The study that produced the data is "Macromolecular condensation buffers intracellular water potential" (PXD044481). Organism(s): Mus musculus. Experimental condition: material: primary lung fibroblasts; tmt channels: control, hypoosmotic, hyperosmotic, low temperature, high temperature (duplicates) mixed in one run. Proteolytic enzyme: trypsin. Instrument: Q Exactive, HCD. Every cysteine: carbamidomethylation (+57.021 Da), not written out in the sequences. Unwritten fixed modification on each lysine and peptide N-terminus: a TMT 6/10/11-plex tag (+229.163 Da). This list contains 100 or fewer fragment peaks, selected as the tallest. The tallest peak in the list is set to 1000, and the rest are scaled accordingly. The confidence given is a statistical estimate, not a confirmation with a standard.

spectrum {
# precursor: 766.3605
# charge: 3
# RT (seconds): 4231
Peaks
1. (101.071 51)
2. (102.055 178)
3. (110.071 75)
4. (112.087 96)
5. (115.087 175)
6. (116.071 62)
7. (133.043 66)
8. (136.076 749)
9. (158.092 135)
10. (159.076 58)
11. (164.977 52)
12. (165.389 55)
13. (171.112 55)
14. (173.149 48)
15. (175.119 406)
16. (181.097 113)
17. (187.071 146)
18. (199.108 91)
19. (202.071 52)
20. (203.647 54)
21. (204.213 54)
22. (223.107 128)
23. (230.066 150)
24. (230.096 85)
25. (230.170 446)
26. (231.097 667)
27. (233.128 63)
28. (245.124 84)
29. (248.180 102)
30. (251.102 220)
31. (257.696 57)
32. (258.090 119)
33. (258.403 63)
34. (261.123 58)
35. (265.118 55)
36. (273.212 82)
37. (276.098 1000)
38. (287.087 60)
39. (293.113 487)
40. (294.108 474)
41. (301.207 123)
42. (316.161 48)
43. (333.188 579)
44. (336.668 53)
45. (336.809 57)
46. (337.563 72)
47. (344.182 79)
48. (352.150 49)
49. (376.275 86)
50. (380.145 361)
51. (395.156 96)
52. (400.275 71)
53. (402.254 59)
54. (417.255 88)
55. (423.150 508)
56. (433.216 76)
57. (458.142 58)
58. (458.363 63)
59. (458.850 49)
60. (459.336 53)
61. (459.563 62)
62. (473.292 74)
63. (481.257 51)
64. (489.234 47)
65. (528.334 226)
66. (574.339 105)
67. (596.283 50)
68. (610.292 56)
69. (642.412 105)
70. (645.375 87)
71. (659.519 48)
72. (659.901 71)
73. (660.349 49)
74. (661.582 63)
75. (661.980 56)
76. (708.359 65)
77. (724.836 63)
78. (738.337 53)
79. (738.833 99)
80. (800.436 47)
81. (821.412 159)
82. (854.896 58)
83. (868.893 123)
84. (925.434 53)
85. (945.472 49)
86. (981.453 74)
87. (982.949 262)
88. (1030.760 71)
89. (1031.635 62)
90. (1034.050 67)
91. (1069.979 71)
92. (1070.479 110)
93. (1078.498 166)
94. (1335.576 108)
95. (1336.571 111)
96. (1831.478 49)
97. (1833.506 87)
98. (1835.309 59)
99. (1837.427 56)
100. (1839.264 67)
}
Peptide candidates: none found
Measured neutral mass: 2296.060 Da